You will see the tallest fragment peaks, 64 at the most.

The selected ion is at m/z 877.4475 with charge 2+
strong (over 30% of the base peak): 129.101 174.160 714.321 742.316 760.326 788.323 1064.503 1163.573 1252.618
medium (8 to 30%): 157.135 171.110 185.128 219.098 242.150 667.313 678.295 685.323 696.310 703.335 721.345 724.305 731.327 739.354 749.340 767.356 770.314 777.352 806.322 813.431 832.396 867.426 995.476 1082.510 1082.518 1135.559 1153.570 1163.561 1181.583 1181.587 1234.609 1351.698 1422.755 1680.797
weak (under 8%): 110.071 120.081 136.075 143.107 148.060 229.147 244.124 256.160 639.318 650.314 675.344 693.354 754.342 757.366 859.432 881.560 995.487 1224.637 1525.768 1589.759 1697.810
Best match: VSISHDDLQSVAVAIAE - good
Formula: C75H124N20O28
Share of listed intensity explained: 31%
Cleavages seen: 10 of 16
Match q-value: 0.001
Precursor neutral mass: 1752.880 Da
Order taken from the database: V1-D6, A14-I15
Marked peaks:
110.071	immonium H
148.060	y1
219.098	y2
242.150	internal-AVA
639.318	b6
675.344	y13-H2O^2+
754.342	b7
867.426	b8
995.476	b9
1064.503	b10-H2O
1082.510	b10
1163.573	b11-H2O
1181.583	b11
1234.609	b12-H2O
1252.618	b12
1351.698	b13

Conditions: The proteins were cleaved with trypsin.